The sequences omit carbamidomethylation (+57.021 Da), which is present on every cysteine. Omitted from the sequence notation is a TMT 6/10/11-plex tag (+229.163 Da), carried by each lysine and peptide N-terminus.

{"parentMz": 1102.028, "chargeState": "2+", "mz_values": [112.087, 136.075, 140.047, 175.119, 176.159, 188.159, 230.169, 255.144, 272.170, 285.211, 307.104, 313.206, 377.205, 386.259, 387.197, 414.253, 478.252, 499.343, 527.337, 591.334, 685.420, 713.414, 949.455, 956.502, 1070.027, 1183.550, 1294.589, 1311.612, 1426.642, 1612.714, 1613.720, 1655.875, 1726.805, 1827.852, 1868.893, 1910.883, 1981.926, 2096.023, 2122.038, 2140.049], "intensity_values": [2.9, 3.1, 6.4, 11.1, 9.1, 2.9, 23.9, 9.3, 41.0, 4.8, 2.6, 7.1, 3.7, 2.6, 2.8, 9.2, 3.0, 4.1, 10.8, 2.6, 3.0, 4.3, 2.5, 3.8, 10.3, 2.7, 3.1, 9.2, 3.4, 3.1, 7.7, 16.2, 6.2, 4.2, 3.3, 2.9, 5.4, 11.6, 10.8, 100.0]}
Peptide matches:
1. M[Oxidation]TLWDQSFTTSTGTEPR - confident
Elemental formula: C92[13C]4H148N23[15N]O33S | Species: Nematostella vectensis | Order not shown by the fragments: S7-F8, T9-E15
Annotation: 175.119 = y1, 272.170 = y2, 949.455 = y9, 1183.550 = y11, 1311.612 = y12, 1426.642 = y13, 1612.714 = y14, 377.205 = b1, 478.252 = b2, 591.334 = b3, 255.144 = y2-NH3, 1294.589 = y12-NH3, 414.253 = b2-CH4SO, 527.337 = b3-CH4SO, 713.414 = b4-CH4SO, 956.502 = b6-CH4SO, 1070.027 = prec-CH4SO++, 112.087 = imm(R-NH3), 230.169 = tag ion

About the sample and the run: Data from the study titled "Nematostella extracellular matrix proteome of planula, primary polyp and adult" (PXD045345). The sample was taken from Nematostella vectensis. The sample: material: decellularized mesoglea (extracellular matrix). The enzyme used for digestion was trypsin. Instrument = Q Exactive.